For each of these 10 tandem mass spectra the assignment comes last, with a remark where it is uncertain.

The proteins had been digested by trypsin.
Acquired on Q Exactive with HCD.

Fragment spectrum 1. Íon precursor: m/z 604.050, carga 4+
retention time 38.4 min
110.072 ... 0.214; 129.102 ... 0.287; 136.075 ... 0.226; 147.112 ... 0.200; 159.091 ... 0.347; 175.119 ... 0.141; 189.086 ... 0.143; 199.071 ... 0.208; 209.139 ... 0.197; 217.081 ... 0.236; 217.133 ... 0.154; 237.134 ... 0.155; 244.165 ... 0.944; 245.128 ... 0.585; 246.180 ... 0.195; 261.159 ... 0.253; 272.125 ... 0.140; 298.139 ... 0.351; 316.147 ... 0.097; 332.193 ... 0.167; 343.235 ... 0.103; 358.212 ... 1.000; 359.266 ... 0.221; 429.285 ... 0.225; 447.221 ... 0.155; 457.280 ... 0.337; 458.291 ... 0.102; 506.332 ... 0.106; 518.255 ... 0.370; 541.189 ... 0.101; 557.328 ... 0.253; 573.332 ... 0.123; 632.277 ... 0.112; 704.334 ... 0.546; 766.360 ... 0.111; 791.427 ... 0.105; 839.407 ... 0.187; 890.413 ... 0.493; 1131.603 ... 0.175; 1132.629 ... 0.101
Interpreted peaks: imm(H) 110.072, y1-H2O 129.102, imm(Y) 136.075, y1 147.112, y5 557.328, b11-H2O++ 632.277, b6 766.360, y7 791.427, y10 1132.629
Potential peptides: {"HHQTYVNN(deam)ANTVLEAYPELAK": 0.25, "HHQTYVNNAN(deam)TVLEAYPELAK": 0.20, "HHQTYVN(deam)NANTVLEAYPELAK": 0.20}
Same sequence; the site is what is uncertain.

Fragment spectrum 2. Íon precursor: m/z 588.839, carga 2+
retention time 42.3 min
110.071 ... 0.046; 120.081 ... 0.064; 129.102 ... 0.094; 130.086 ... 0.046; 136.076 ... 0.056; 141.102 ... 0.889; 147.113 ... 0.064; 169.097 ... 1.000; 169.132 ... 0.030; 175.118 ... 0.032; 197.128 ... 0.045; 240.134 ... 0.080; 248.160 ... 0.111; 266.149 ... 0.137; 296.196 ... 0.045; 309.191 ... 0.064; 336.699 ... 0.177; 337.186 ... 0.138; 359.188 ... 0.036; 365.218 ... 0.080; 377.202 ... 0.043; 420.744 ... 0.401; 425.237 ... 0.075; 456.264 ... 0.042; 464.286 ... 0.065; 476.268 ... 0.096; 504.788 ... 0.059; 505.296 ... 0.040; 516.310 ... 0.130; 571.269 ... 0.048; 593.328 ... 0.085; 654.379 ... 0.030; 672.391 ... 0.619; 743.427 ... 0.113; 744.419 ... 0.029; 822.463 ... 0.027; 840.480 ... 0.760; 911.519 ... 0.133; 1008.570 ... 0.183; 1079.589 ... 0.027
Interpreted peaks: y1-H2O 129.102, y1-NH3 130.086, a2 141.102, y1 147.113, b2 169.097, int PV-CO 169.132, int PV 197.128, int APA 240.134, y2 248.160, b3 266.149, int PVV 296.196, a4 309.191, y6++ 336.699, b4 337.186, y3-H2O 359.188, int PAPV 365.218, y3 377.202, y8++ 420.744, int PVVE 425.237, y9++ 456.264, int PAPVV 464.286, y4 476.268, y10++ 504.788, int PAPVVE 593.328, y6-H2O 654.379, y6 672.391, y7 743.427, y8-H2O 822.463, y8 840.480, y9 911.519, y10 1008.570
Potential peptides: {"PAPAPAPVVETK": 0.99}
Calculated monoisotopic mass: 1175.6550 Da | Matched intensity: 92% | Termini: one end was not made by the enzyme

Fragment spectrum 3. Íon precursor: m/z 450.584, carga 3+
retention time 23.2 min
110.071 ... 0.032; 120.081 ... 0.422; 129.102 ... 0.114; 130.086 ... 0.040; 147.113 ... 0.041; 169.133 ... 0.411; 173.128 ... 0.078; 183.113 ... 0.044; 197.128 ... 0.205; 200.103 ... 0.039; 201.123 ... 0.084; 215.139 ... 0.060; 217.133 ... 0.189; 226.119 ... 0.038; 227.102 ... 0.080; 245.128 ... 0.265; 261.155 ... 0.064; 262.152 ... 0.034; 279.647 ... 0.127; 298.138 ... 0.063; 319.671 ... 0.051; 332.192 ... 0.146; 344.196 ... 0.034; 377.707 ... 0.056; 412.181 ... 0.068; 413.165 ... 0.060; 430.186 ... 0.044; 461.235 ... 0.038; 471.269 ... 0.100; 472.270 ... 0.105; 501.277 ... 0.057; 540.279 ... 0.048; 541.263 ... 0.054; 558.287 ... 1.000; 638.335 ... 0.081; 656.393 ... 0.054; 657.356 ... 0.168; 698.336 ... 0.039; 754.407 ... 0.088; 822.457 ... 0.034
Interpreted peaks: imm(H) 110.071, a2 201.123, y6++ 319.671, y5 501.277, y6 638.335, y8 822.457
Potential peptides: {"EVVAQAIHAASPR selected as M+1": 0.45, "RTHDKLAMHLK": 0.05}
Another sequence also explains some of the peaks.

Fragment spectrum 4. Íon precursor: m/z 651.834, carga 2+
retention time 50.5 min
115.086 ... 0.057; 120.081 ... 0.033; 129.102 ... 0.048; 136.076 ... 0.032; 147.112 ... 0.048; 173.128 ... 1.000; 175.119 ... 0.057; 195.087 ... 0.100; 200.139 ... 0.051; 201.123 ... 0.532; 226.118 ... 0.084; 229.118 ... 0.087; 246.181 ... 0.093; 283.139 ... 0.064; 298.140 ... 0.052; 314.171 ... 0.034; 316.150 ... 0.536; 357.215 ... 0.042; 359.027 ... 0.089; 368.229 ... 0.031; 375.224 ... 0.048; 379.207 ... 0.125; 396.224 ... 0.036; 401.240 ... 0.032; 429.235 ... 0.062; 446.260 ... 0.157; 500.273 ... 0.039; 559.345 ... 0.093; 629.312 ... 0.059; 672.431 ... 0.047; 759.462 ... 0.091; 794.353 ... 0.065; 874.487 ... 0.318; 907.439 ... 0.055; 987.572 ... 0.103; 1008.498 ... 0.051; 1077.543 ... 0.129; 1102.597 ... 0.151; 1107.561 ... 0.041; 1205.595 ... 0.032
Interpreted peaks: imm(F) 120.081, y1 175.119, b2 226.118, b3 283.139, a4 368.229, y3 379.207, b4 396.224, y6 794.353, y7 907.439, y9 1077.543, y10 1205.595
Potential peptides: {"PQGLINWDGFR": 0.90}
Calculated monoisotopic mass: 1301.6517 Da | Matched intensity: 15%

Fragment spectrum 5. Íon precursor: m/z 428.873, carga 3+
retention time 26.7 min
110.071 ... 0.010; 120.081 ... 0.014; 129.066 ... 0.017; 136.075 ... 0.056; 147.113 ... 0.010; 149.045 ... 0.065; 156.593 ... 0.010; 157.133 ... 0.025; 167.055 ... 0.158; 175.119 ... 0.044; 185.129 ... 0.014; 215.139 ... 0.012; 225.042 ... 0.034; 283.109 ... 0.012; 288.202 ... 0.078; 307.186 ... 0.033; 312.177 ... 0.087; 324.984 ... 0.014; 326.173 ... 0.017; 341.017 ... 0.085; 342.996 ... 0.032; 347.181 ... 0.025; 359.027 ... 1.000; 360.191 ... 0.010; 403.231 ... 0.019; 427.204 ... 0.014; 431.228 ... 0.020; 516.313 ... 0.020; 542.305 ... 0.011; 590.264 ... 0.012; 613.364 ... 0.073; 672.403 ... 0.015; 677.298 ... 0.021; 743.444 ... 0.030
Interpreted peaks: imm(H) 110.071, imm(Y) 136.075, y2++ 156.593, y1 175.119, a2 283.109, y2 312.177, b3-CH4SO 360.191, y3 427.204, b4-CH4SO 431.228, y4 590.264, y5 677.298
Potential peptides: {"M(ox)YLALSYDHR": 0.85}
Calculated monoisotopic mass: 1283.5969 Da | Matched intensity: 14% | Termini: one end was not made by the enzyme

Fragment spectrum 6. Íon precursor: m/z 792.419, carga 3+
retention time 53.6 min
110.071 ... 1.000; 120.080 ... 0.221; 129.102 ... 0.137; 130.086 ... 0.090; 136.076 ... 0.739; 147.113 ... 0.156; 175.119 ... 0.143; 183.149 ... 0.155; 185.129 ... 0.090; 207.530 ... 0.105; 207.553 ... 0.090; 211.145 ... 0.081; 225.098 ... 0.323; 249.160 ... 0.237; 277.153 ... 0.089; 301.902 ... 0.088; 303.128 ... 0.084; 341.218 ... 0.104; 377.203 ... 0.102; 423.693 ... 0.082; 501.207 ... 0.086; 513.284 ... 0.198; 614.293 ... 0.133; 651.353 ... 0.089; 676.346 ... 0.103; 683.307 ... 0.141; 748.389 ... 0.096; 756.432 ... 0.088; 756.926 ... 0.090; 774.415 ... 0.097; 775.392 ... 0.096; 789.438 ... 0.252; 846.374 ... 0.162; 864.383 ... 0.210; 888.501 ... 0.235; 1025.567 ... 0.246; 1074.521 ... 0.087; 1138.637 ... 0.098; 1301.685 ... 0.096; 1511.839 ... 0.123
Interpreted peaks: imm(H) 110.071, imm(F) 120.080, y1-H2O 129.102, y1-NH3 130.086, imm(Y) 136.076, y1 147.113, int PI-CO 183.149, int PI 211.145, b2 225.098, int IY-CO 249.160, int IY 277.153, y3 377.203, b7-H2O++ 423.693, b4 501.207, y8++ 513.284, b5 614.293, y10++ 651.353, y5 676.346, b6-H2O 683.307, y12++ 756.432, y6 789.438, b7-H2O 846.374, b7 864.383, y7 888.501, y8 1025.567, b9 1074.521, y9 1138.637, y10 1301.685, y12 1511.839
Potential peptides: {"HSEFISYPIYLHVLK(ac)ETEK": 0.90}
Calculated monoisotopic mass: 2374.2209 Da | Matched intensity: 84%

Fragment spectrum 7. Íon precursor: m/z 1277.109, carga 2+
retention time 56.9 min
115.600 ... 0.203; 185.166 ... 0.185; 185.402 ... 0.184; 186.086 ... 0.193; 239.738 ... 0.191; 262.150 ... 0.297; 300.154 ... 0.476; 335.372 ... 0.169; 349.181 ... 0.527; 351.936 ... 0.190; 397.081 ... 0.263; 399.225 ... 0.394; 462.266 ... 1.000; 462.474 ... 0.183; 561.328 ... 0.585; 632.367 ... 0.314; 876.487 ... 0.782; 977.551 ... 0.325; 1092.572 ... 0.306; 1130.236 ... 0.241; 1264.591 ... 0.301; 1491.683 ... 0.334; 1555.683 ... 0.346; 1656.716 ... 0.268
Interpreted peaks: a2 185.166, int GQ 186.086, y2 262.150, int LGE 300.154, y3 349.181, b4 399.225, y4 462.266, y5 561.328, y6 632.367, y8 876.487, y9 977.551, y10 1092.572, y15 1555.683
Potential peptides: {"VLGEIGQEATGSM(ox)GDDTPFAVLSSR": 0.90}
Calculated monoisotopic mass: 2552.2064 Da | Matched intensity: 69%

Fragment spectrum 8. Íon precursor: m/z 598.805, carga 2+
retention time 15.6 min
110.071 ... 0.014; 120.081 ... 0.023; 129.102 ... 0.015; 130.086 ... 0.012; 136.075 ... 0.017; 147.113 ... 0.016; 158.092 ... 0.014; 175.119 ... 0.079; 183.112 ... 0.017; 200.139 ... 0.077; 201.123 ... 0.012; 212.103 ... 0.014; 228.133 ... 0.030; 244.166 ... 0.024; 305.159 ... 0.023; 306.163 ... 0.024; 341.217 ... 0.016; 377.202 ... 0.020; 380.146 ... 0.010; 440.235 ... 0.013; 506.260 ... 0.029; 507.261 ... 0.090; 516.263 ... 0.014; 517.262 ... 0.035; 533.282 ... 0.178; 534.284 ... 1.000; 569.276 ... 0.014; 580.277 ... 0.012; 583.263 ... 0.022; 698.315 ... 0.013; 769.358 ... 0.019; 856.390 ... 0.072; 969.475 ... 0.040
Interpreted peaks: imm(H) 110.071, y1-NH3 158.092, y1 175.119, a2 200.139, b2 228.133, b3 341.217, y3 440.235, y4 569.276, y5 698.315, y6 769.358, y7 856.390, y8 969.475
Potential peptides: {"NLLSAEEHQR": 0.99}
Calculated monoisotopic mass: 1195.5945 Da | Matched intensity: 20% | Termini: one end was not made by the enzyme

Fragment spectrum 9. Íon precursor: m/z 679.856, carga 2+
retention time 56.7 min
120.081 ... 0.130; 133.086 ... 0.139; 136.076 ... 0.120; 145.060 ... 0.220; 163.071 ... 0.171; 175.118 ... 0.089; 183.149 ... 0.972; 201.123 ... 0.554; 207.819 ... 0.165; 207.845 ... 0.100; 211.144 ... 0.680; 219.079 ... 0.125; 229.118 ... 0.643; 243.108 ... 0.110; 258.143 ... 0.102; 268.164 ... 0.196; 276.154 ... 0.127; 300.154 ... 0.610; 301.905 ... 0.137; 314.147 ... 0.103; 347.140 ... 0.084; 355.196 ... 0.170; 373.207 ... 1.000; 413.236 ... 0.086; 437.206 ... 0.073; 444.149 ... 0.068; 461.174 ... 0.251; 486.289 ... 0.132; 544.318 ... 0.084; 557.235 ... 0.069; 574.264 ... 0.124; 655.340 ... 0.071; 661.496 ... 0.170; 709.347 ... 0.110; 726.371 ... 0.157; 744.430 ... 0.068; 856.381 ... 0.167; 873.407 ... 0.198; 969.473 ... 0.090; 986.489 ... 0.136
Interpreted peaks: y2-H2O 145.060, y2 163.071, int IP-CO 183.149, a2 201.123, int IP 211.144, int AM(ox) 219.079, b2 229.118, int NQ 243.108, y3-H2O 258.143, int PLG 268.164, y3 276.154, b3 300.154, y4-H2O 355.196, y4 373.207, b4 413.236, y5 486.289, b6 655.340, b7-NH3 709.347, b7 726.371, b8-NH3 856.381, b8 873.407, b9-NH3 969.473, b9 986.489
Potential peptides: {"DLALNQAM(ox)IPLGS": 0.99}
Calculated monoisotopic mass: 1357.6912 Da | Matched intensity: 78% | Termini: one end was not made by the enzyme

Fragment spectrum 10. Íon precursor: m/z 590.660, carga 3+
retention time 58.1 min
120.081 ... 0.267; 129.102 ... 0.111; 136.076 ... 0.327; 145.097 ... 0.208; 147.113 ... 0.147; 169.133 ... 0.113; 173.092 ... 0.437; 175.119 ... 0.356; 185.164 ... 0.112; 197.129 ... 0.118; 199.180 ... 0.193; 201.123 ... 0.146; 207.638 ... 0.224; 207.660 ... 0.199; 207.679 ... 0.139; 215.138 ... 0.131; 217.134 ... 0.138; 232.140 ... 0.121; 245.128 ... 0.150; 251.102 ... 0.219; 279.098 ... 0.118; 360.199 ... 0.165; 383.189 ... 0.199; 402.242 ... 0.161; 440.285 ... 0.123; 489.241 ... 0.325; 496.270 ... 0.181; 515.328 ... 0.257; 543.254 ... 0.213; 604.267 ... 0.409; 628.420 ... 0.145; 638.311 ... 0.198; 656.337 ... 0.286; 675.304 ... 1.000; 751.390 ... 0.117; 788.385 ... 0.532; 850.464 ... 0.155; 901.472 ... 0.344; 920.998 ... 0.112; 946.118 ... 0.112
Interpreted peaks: a2 145.097, int PV-CO 169.133, b2 173.092, y1 175.119, int PV 197.129, y2 232.140, y3 360.199, int PVGE 383.189, y4 489.241, y5 604.267, b7-H2O 638.311, y6 675.304, b8-H2O 751.390, y7 788.385, b9-H2O 850.464, y8 901.472
Potential peptides: {"TATPVGELVLIADEQGR selected as M+1": 0.90}
Calculated monoisotopic mass: 1767.9367 Da | Matched intensity: 53%